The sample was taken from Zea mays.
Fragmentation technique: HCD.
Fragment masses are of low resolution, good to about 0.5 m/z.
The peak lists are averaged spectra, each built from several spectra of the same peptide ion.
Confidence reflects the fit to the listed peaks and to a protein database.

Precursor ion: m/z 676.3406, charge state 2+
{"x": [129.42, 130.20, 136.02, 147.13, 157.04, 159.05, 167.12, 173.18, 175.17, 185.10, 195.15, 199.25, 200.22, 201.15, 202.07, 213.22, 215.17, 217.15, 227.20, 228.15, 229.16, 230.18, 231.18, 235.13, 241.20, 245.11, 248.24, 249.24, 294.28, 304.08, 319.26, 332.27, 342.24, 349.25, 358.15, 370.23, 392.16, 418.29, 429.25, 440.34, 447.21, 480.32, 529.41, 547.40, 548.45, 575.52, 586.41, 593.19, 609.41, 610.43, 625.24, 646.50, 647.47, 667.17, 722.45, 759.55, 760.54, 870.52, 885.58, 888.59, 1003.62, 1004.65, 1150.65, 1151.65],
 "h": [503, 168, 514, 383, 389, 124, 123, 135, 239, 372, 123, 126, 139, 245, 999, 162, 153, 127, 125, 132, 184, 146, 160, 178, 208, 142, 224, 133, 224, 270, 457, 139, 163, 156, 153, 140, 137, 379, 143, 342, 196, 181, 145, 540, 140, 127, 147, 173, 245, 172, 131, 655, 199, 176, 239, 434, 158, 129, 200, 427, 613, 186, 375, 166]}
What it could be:
  SNFDELVEVATK | high
Chemical formula: C59H94N14O22 | Calculated mass: 1350.6667 Da | Bonds covered: 10 of 11 | Order taken from the database: S1-N2
Fragment assignments: 147.13 y1, 185.10 b2-NH3, 202.07 b2, 231.18 y2-NH3, 248.24 y2, 319.26 y3, 332.27 b3-NH3, 349.25 b3, 418.29 y4, 447.21 b4-NH3, 529.41 y5-H2O, 547.40 y5, 548.45 y5 isotope, 593.19 b5, 646.50 y6, 647.47 y6 isotope, 759.55 y7, 760.54 y7 isotope, 870.52 y8-H2O, 888.59 y8, 1003.62 y9, 1004.65 y9 isotope, 1150.65 y10, 1151.65 y10 isotope